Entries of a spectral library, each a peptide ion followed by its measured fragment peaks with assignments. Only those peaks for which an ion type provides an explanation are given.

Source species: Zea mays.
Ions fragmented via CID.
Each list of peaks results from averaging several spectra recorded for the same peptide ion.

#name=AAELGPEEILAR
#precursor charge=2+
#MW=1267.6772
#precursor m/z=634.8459
272.119,1227 b3;414.228,1047 y7++;442.223,831 b5;472.311,1160 y4;499.283,869 y9++;601.359,1192 y5;
730.399,1001 y6;797.347,180 b8;827.448,6084 y7;884.469,10000 y8;997.553,2260 y9;1126.596,825 y10
//
Conf.: 99%

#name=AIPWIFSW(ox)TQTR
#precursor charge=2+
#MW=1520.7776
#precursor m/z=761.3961
282.173,226 b3;284.132,1665 PW internal;300.163,438 WI internal;468.248,253 b4;505.262,647 y4;544.284,738 PWIF internal;
581.337,210 b5;620.796,504 y9++;631.314,709 PWIFS internal;660.317,989 y10-H2O++;669.322,10000 y10++;689.322,2156 y5-H2O;
707.334,1271 y5;794.362,2922 y6;795.376,993 y6 iso1;796.367,720 y6 iso2;815.421,286 b7;923.415,460 y7-H2O;
941.431,5415 y7;1054.513,3223 y8;1240.586,584 y9;1337.640,945 y10
//
Conf.: 99%